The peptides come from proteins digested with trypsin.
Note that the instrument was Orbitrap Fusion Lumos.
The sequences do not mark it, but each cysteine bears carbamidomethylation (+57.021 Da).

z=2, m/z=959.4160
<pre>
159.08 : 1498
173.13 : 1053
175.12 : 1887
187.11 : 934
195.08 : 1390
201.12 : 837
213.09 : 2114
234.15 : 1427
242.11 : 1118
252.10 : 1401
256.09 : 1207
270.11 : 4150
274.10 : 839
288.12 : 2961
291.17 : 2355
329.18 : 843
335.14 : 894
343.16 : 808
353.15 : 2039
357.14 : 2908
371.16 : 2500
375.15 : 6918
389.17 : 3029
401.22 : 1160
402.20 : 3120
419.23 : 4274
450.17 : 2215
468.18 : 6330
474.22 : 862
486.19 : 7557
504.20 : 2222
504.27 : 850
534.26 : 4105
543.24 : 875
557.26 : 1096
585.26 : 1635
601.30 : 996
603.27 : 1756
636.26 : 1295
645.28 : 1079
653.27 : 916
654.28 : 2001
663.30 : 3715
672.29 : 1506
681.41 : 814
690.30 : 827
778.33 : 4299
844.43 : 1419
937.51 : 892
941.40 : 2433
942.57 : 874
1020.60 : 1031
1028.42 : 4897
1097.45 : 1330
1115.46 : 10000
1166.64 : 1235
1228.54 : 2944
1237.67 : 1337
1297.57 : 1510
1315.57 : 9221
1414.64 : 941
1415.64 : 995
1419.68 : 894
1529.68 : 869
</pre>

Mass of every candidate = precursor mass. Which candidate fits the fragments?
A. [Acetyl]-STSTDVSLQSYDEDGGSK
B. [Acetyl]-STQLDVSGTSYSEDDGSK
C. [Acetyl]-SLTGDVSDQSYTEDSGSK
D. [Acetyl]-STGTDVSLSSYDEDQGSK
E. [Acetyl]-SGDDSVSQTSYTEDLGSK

Candidate D, [Acetyl]-STGTDVSLSSYDEDQGSK.

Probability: 99%
Labelled peaks:
1115.46 → y10
1315.57 → y12
486.19 → b5-H2O
375.15 → internal TGTD
1028.42 → y9
778.33 → y7
419.23 → y4
270.11 → b3-H2O
534.26 → y5
663.30 → y6
402.20 → y4-NH3
389.17 → b4
288.12 → b3
1228.54 → y11
371.16 → b4-H2O
941.40 → y8
291.17 → y3
504.20 → b5
213.09 → b2-H2O
603.27 → b6
585.26 → b6-H2O
1297.57 → y12-H2O
672.29 → b7-H2O
159.08 → internal TG
234.15 → y2
1097.45 → y10-H2O
256.09 → internal GTD-H2O
401.22 → y4-H2O
645.28 → y6-H2O
173.13 → internal SL-CO
1415.64 → y13 isotope
1414.64 → y13
187.11 → internal VS
1529.68 → y14
274.10 → internal GTD
201.12 → internal SL
690.30 → b7